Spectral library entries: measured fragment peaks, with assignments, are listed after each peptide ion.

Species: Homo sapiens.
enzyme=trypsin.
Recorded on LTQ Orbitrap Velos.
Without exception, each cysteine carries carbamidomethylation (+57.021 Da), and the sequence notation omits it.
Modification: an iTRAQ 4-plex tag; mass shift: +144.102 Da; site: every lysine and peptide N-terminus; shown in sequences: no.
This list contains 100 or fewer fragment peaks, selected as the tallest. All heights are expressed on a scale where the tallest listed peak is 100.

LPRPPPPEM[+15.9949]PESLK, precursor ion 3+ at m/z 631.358
145.108 52 cleaved tag
163.119 3
181.098 3
185.104 2
195.113 5 internal PP
199.108 9 internal PE-CO
212.140 4
227.103 12 internal PE
228.184 3
230.199 22 a1
237.133 3
254.162 34 internal PR
256.178 5 b3++
258.194 32 b1
291.216 57 y1
296.191 8 b4-NH3++
304.706 2 b4++
310.139 3
314.136 5 internal PES
339.232 7
344.718 4 b5-NH3++
350.213 6 y5-H2O++
353.231 33 b5++
359.218 32 y5++
367.246 3
387.760 9
400.734 9
401.757 55 b6++
404.300 21 y2
442.394 2
442.563 3
444.440 6
450.285 11 b7++
471.805 4
473.321 4 y3-H2O
491.333 64 y3
494.322 6 b3-NH3
500.808 16
511.350 15 b3
514.304 2
514.805 63 b8++
518.263 4 internal PPPPE
545.322 14 internal PRPPP
556.325 18
562.309 8 y9-CH4SO++
562.823 2
581.351 4
588.323 24 b9++
591.374 3 b4-NH3
594.305 4 y9++
601.295 2
602.364 11 y4-H2O
604.022 8
609.354 5
609.698 8
610.026 89 prec-CH4SO+++
610.843 3
611.333 3
620.376 22 y4
642.373 3 internal PRPPPP
642.832 2 y10++
655.368 2
658.413 3
659.357 10
669.371 3
681.406 3
691.362 5 y11++
699.421 3 y5-H2O
715.423 5
717.429 94 y5
737.415 4
742.916 2
743.422 8
771.416 18
776.936 8
785.440 5
785.941 100 y13-CH4SO++
800.468 14 y6-CH4SO
802.508 2 b6
808.945 3
809.432 3 y13-NH3++
810.439 3
817.941 37 y13++
833.476 4
842.484 30
854.453 12
864.466 3 y6
865.472 3
874.485 8
884.493 5
911.494 2
918.452 12
929.501 3
1000.610 4 a8
1026.562 6 y8-CH4SO
1028.603 14 b8
1111.640 6 b9-CH4SO
1112.658 4
1175.633 4 b9
1317.715 9 y11-CH4SO
Match confidence: 99%

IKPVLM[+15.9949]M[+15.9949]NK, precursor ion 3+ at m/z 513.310
110.071 24
120.081 2
136.076 5
145.108 15
145.116 5
161.121 3
163.119 27
169.134 3
174.130 2
175.119 9
197.130 3
228.184 6
230.200 2 a1
251.702 2
258.195 4 b1
260.137 3
265.699 9 b2++
276.651 2 y3++
280.179 4
286.172 2
291.216 30 y1
301.200 12
334.678 2
348.679 2
349.763 28
362.252 2
362.759 3
363.264 4
363.761 35 b4++
367.183 2
370.253 2
378.248 2
386.288 3
388.237 4
402.248 2
403.211 4
405.259 14 y2
406.305 12
417.207 2
419.805 2
420.303 27 b5++
425.263 2
435.273 2
443.944 10
444.034 5
444.222 22
444.282 26
444.429 100
444.568 29
446.970 2
461.822 13
461.972 2
462.207 2
463.304 2
464.974 3
468.299 2
469.980 5
470.314 6
470.647 45
476.337 2
486.301 3
486.955 2
488.297 23 y3-CH4SO
491.314 3
491.646 4
491.979 40 prec-CH4SO+++
493.820 9 b6++
503.341 3
508.303 2
511.593 4
522.782 3
523.285 3
527.797 2
530.392 10 b2
535.340 2
540.990 3
552.296 6 y3
554.421 2
555.276 3
555.784 3
571.334 21
576.874 7
582.336 4
608.871 6
632.410 2
633.417 7
635.332 12 y4-CH4SO
665.413 5
683.364 2
684.422 8
694.845 8
695.952 9
698.525 4
700.395 5
726.515 15 b4
748.412 5 y5-CH4SO
837.451 4
839.599 6 b5
880.542 5
944.533 3 y7-CH4SO
Match confidence: 99%

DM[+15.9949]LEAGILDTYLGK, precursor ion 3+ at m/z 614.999
104.053 4 imm. M
110.071 41
120.081 58
133.086 7
136.076 37 imm. Y
145.108 29 cleaved tag
159.092 13
163.118 64
169.135 4
173.128 5
175.119 15
183.150 7
199.181 5
201.123 6
211.145 6
213.086 5
217.083 4
228.182 13
240.095 4
249.159 5
258.194 5
284.155 7
287.007 4
291.215 100 y1
301.200 9
312.158 7
348.237 33 y2
357.068 10
357.251 4
359.067 6
362.252 4
371.245 7
388.268 9
390.288 5
392.192 10
402.250 6
404.301 14
413.790 5
416.252 4
420.259 13
427.786 8
428.296 6
429.088 30
438.282 5
444.521 5
461.321 28 y3
462.286 4
472.324 5
493.807 6
498.315 5
500.319 9
501.315 4
507.802 10
516.287 4
519.328 12
537.348 4
538.296 4
543.323 11
545.367 5
545.996 5
546.248 7
547.265 4
570.328 6
574.333 4
577.311 8
584.842 9
593.848 5
599.390 5
600.871 7
613.347 5
624.386 9 y4
627.365 4
632.415 8
636.381 4
648.875 5
649.298 8 b4
651.364 4
657.885 5
658.396 4
689.371 4
709.402 9
713.357 5 b6-CH4SO
715.386 7
720.325 4
727.403 4
733.407 8
771.436 9
777.357 38 b6
783.465 4
819.430 5
820.440 6
822.425 5
835.488 4
840.466 5 y6
846.482 9
862.445 4 a7
890.441 17 b7
891.431 5
905.524 4
911.495 4
Match confidence: 99%